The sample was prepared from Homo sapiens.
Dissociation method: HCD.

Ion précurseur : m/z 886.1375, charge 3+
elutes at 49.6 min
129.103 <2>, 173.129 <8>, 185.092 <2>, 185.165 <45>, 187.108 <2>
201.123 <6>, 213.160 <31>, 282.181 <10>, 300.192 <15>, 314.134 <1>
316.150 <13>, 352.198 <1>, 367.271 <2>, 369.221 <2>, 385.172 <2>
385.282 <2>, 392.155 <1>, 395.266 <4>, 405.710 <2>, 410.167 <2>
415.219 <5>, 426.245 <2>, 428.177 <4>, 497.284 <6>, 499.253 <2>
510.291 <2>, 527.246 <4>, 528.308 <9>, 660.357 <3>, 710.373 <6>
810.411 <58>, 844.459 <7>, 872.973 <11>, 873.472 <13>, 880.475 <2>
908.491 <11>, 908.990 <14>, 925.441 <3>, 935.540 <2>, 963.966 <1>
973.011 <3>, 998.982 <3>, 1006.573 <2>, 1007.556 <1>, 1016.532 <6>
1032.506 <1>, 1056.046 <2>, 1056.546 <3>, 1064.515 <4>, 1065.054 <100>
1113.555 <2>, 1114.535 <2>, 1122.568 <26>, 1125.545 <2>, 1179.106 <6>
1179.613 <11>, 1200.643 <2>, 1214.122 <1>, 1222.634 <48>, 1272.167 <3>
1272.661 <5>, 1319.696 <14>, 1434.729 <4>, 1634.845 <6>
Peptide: IVSLDPSEAGPPRYLGDRYKFYL (prob. 90%)
Elemental formula: C124H186N30O35; Theoretical neutral mass: 2655.3697 Da; Mass error: +7.9 ppm; Protein match: Signaling lymphocytic activation molecule (SLAMF1, Q13291); Position in protein: 78-100; Taxon: Homo sapiens; Neutral mass: 2655.391 Da; Order taken from the database: P11-R13, Y14-L23
Annotated peaks: [(173.129, "internal-SL-CO"), (185.092, "internal-PS"), (185.165, "a2"), (187.108, "internal-VS"), (201.123, "internal-SL"), (213.160, "b2"), (282.181, "b3-H2O"), (300.192, "b3"), (316.150, "internal-SLD"), (395.266, "b4-H2O"), (415.219, "internal-VSLD"), (510.291, "b5-H2O"), (528.308, "b5"), (660.357, "b13++"), (844.459, "y13++"), (872.973, "y14++"), (873.472, "y14++ isotope"), (880.475, "precursor-NH3+++"), (908.491, "y15++"), (908.990, "y15++ isotope"), (973.011, "y16++"), (1016.532, "y17++"), (1056.046, "y18-H2O++"), (1056.546, "y18-NH3++"), (1065.054, "y18++"), (1113.555, "y19-H2O++"), (1122.568, "y19++"), (1179.106, "y20++"), (1179.613, "y20++ isotope"), (1214.122, "y21-NH3++"), (1222.634, "y21++"), (1272.167, "y22++"), (1272.661, "y22++ isotope"), (1319.696, "b13"), (1634.845, "b16-H2O")]